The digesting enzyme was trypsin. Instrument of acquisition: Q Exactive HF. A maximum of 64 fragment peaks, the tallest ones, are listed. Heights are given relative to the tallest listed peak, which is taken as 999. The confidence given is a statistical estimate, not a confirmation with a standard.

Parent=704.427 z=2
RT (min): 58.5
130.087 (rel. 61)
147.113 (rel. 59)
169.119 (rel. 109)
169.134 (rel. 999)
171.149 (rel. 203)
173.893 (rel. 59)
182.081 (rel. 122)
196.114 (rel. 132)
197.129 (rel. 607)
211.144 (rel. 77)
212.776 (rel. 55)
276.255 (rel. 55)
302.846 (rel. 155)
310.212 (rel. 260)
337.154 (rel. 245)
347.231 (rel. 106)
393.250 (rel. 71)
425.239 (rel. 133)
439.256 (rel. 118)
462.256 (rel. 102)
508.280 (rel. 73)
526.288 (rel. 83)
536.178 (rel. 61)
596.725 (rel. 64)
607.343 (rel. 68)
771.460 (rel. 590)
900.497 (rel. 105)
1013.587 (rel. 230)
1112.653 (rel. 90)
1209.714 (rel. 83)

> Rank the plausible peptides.
VVPVLEPLVDTVK (confidence 0.99)

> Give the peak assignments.
- y7, 771.460
- PVL internal, 310.212
- y9, 1013.587
- a2, 171.149
- PLVD internal, 425.239
- PVLE internal, 439.256
- y3, 347.231
- y8, 900.497
- y4, 462.256
- y10, 1112.653
- y11, 1209.714
- PLVDT internal, 526.288
- y1-NH3, 130.087
- y1, 147.113